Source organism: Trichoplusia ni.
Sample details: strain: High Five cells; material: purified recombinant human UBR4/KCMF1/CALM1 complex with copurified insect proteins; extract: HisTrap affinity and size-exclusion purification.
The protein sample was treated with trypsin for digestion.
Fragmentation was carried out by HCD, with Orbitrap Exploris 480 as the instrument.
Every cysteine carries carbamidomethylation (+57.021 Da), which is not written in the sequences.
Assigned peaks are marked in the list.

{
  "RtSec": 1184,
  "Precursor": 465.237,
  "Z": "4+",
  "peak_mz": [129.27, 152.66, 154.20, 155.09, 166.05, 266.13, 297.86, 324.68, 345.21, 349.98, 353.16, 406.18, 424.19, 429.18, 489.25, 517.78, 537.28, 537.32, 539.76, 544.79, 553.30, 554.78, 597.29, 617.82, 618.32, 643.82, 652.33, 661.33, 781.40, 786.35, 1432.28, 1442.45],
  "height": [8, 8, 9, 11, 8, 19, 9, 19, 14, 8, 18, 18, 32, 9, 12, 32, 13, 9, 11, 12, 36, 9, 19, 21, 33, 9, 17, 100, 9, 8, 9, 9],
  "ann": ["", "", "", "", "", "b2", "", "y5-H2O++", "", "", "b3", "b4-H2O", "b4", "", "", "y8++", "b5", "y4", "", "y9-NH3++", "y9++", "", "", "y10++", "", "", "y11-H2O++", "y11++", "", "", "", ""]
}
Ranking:
1. HQSALSEAPRDEHRPK (prob. 99%)
Modified residues: none | Formula: C77H124N28O26 | Matched intensity: 62% | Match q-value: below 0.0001 | Neutral mass: 1856.919 Da | Residues the ladder does not order: H1-Q2, P9-E12, H13-K16